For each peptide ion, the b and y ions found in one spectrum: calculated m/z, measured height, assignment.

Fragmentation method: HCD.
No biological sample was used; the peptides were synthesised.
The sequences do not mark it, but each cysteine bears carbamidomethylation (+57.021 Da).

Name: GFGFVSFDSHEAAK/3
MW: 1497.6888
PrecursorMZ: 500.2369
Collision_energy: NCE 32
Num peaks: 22
147.113 205 y1
205.097 999 b2
218.150 77 y2
262.119 256 b3
278.148 26 y5^2
289.187 102 y3
321.664 77 y6^2
379.177 51 y7^2
409.187 51 b4
418.230 154 y4
452.712 230 y8^2
496.228 615 y9^2
545.762 307 y10^2
555.289 128 y5
619.296 26 y11^2
642.321 256 y6
647.807 179 y12^2
757.348 410 y7
904.416 307 y8
944.415 26 b9
991.448 717 y9
1090.516 128 y10

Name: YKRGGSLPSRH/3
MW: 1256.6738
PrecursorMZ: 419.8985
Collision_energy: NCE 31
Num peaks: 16
156.077 70 y1
248.635 480 y4^2
305.177 20 y5^2
312.178 20 y2
325.174 60 b6^2
381.716 120 b7^2
399.210 180 y3
448.267 10 b3
483.765 30 y9^2
496.263 999 y4
547.812 100 y10^2
551.809 30 b10^2
562.310 40 b5
609.347 20 y5
649.342 100 b6
762.426 120 b7

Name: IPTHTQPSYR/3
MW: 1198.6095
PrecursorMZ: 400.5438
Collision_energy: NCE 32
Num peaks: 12
175.119 160 y1
261.637 40 y4^2
338.182 60 y2
425.214 120 y3
444.720 360 y7^2
495.244 140 y8^2
522.267 999 y4
543.770 140 y9^2
650.326 330 y5
751.373 949 y6
888.432 240 y7
989.480 120 y8